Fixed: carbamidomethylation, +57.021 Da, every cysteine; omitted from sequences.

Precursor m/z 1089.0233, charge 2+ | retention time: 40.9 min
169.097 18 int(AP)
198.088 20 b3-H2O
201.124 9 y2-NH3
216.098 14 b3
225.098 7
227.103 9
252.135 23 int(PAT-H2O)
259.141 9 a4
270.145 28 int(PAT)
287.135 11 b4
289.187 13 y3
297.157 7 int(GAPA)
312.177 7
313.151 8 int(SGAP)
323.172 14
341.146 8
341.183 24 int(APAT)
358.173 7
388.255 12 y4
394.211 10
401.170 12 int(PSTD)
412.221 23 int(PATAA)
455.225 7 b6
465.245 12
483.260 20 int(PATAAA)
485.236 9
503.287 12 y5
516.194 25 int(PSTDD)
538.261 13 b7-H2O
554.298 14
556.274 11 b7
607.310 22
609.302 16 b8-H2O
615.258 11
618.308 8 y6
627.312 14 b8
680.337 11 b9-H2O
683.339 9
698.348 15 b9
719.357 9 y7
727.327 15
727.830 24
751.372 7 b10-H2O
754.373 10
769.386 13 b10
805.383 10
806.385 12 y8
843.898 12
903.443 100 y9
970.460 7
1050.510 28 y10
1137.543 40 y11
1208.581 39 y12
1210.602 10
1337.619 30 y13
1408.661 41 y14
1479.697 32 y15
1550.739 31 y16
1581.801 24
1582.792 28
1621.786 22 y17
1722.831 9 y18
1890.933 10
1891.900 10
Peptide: ASGAPATAAAAEASFPSTDDVAAK
Probability: 0.99
Precursor error: +1.7 ppm | Share of listed intensity explained: 73% | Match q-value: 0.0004 | Measured neutral mass: 2176.032 Da | Residues whose order the peaks leave open: A1-G3, P5-A6, A22-K24

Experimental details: Cleavage enzyme: trypsin. Fragmentation was done with HCD.